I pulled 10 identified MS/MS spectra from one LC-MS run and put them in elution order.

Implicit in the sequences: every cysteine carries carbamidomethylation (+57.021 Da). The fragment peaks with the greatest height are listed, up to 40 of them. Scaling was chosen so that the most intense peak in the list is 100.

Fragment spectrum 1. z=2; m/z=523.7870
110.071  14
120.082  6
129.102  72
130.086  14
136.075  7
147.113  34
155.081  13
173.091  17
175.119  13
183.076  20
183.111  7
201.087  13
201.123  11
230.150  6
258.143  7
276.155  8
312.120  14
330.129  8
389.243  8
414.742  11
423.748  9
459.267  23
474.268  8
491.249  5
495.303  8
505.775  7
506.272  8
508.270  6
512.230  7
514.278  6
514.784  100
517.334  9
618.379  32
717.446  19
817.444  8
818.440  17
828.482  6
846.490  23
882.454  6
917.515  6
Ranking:
  EAEVTKLEK | firm
Fragment ions: 147.113 y1 | 276.155 y2 | 389.243 y3 | 517.334 y4 | 618.379 y5 | 717.446 y6 | 846.490 y7 | 423.748 y7^2 | 917.515 y8 | 459.267 y8^2 | 201.087 b2 | 330.129 b3 | 129.102 y1-H2O | 130.086 y1-NH3 | 258.143 y2-H2O | 828.482 y7-H2O | 414.742 y7-H2O^2 | 183.076 b2-H2O | 312.120 b3-H2O | 512.230 b5-H2O | 882.454 b8-H2O | 173.091 a2 | 514.784 prec-H2O^2 | 183.111 internal VT-H2O | 201.123 internal VT | 230.150 internal TK

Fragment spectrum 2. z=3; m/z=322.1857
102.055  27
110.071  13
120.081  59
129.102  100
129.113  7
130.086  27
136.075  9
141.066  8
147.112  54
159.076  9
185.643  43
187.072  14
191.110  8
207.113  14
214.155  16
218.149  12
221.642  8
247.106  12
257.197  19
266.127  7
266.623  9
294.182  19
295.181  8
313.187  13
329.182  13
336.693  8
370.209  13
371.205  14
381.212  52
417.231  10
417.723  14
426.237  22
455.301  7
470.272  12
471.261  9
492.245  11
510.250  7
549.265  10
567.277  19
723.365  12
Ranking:
  LKGVGESFK | firm
Fragment ions: 147.112 y1 | 294.182 y2 | 381.212 y3 | 191.110 y3^2 | 510.250 y4 | 567.277 y5 | 723.365 y7 | 426.237 y8^2 | 455.301 b5 | 129.102 y1-H2O | 130.086 y1-NH3 | 492.245 y4-H2O | 549.265 y5-H2O | 417.231 y8-H2O^2 | 417.723 y8-NH3^2 | 159.076 internal GE-CO | 187.072 internal GE | 102.055 imm(E) | 120.081 imm(F)

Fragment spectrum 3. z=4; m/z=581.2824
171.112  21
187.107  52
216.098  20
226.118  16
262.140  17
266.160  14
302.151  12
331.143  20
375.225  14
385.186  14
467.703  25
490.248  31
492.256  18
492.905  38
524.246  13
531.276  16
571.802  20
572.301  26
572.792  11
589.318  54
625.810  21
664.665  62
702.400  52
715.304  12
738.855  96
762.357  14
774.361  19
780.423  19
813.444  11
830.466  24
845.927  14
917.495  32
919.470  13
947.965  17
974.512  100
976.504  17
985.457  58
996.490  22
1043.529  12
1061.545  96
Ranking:
  LGCPGFTLPEHKPNPEEGGASK | good
Fragment ions: 774.361 y8 | 985.457 y10 | 625.810 y12^2 | 738.855 y14^2 | 492.905 y14^3 | 845.927 y16^2 | 947.965 y18^2 | 996.490 y19^2 | 664.665 y19^3 | 171.112 b2 | 331.143 b3 | 216.098 internal GAS | 302.151 internal PGF | 492.256 internal PEHK
Likely interfering peptide: VSGSQIVDIDK [z=2] - 187.107 b2 | 262.140 y2 | 375.225 y3 | 490.248 y4 | 572.301 b6 | 589.318 y5 | 702.400 y6 | 830.466 y7 | 917.495 y8 | 974.512 y9 | 1061.545 y10

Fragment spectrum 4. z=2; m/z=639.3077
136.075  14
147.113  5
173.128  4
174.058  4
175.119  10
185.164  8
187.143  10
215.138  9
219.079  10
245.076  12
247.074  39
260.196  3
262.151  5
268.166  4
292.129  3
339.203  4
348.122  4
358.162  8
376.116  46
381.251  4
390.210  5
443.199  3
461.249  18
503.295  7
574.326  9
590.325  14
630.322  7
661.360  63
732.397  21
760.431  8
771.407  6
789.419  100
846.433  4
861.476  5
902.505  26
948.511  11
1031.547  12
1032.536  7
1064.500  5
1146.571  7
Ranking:
  MDELGASIAQSR | firm
Fragment ions: 175.119 y1 | 262.151 y2 | 390.210 y3 | 461.249 y4 | 574.326 y5 | 661.360 y6 | 732.397 y7 | 789.419 y8 | 902.505 y9 | 1031.547 y10 | 1146.571 y11 | 247.074 b2 | 376.116 b3 | 771.407 y8-H2O | 219.079 a2 | 348.122 a3 | 245.076 internal DE | 358.162 internal DEL
Likely interfering peptide: VIKPLQYQSTVASGTVAR [z=3] - 503.295 y5 | 590.325 y6 | 760.431 y8 | 861.476 y9 | 948.511 y10

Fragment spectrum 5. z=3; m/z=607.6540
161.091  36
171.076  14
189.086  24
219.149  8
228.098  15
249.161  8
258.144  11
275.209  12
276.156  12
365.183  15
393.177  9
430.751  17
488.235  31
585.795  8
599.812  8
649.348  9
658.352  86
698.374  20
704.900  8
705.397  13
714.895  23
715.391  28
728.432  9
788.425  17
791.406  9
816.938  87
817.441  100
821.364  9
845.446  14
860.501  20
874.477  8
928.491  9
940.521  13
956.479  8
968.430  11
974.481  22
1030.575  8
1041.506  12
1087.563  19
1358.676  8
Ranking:
  STGFIPIREDFGPEKK | good
Fragment ions: 275.209 y2 | 705.397 y6 | 658.352 y11^2 | 714.895 y12^2 | 788.425 y13^2 | 816.938 y14^2 | 189.086 b2 | 393.177 b4 | 1087.563 y9-H2O | 649.348 y11-H2O^2 | 171.076 b2-H2O | 228.098 b3-H2O | 161.091 a2 | 365.183 a4 | 258.144 internal EK | 715.391 y12^2 13C | 817.441 y14^2 13C
Likely interfering peptide: KIEFPLPDEK [z=2] - 276.156 y2 | 488.235 y4 | 698.374 y6 | 728.432 b6 | 974.481 y8

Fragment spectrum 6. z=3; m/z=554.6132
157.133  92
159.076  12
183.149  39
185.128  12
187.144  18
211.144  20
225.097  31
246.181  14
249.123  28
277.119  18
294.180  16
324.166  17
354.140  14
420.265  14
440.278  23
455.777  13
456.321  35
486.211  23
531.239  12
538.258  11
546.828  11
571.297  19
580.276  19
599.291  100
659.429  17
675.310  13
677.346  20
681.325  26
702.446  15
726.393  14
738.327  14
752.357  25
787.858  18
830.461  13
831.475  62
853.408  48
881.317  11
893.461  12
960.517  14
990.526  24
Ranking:
  HGFSGIPITATGTMGSK | good
Fragment ions: 580.276 y6 | 681.325 y7 | 752.357 y8 | 853.408 y9 | 486.211 b5 | 599.291 b6 | 571.297 a6

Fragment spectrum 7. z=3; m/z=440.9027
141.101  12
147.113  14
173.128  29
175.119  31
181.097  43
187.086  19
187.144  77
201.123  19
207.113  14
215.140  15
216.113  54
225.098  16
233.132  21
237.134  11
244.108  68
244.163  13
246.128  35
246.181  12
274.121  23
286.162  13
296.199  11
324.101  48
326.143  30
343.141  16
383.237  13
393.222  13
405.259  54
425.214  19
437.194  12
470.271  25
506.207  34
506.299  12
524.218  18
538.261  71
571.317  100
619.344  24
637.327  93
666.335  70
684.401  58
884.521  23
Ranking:
  YCLSILTSHVK | firm
Fragment ions: 147.113 y1 | 246.181 y2 | 383.237 y3 | 470.271 y4 | 571.317 y5 | 286.162 y5^2 | 684.401 y6 | 884.521 y8 | 324.101 b2 | 437.194 b3 | 524.218 b4 | 538.261 b9^2 | 506.207 b4-H2O | 326.143 internal TSH | 425.214 internal TSHV

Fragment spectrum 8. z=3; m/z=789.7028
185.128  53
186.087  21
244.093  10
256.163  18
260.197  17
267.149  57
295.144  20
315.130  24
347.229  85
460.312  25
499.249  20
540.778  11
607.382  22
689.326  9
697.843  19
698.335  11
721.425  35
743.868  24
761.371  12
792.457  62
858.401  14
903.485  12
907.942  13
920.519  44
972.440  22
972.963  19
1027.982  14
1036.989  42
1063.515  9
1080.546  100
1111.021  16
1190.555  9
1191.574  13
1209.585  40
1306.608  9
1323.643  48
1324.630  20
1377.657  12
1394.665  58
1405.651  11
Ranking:
  FFEEVNDPAKNDSLEQVEEK | good
Fragment ions: 761.371 y6 | 1190.555 y10 | 743.868 y13^2 | 858.401 y15^2 | 907.942 y16^2 | 1036.989 y18^2 | 295.144 b2 | 1111.021 b19^2 | 1027.982 y18-H2O^2 | 972.963 b17-H2O^2 | 267.149 a2
Likely interfering peptide: AIANECQANFISIK [z=2] - 185.128 b2 | 256.163 b3 | 260.197 y2 | 347.229 y3 | 460.312 y4 | 499.249 b5 | 607.382 y5 | 721.425 y6 | 792.457 y7 | 920.519 y8 | 1080.546 y9 | 1323.643 y11 | 1394.665 y12

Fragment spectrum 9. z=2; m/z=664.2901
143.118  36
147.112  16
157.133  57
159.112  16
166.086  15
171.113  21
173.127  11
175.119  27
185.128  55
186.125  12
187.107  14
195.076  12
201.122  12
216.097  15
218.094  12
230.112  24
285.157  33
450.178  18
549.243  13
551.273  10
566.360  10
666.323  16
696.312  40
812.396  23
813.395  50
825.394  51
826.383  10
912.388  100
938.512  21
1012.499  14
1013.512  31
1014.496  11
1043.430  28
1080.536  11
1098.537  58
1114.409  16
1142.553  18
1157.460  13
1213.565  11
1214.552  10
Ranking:
  GLNMSEFVCDR | firm
Fragment ions: 175.119 y1 | 450.178 y3 | 549.243 y4 | 696.312 y5 | 912.388 y7 | 1043.430 y8 | 1157.460 y9 | 171.113 b2 | 285.157 b3 | 143.118 a2

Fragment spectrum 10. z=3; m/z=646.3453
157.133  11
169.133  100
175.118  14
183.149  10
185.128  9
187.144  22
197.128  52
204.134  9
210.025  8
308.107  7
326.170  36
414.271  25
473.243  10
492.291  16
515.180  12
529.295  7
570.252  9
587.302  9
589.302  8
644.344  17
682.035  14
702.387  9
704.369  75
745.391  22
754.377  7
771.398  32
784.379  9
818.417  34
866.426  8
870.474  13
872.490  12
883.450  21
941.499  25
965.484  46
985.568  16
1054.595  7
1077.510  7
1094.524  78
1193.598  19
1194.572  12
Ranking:
  ALLQNEDVIAVNQDPLGK | firm
Fragment ions: 204.134 y2 | 414.271 y4 | 529.295 y5 | 771.398 y7 | 870.474 y8 | 941.499 y9 | 1054.595 y10 | 185.128 b2 | 784.379 b7 | 883.450 b8 | 754.377 y7-NH3 | 866.426 b8-NH3 | 157.133 a2 | 326.170 internal DPL

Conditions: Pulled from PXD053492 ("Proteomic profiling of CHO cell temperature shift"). Sample: Cricetulus griseus. Protein cleavage by trypsin. Instrument: Orbitrap Eclipse (fragmentation by HCD).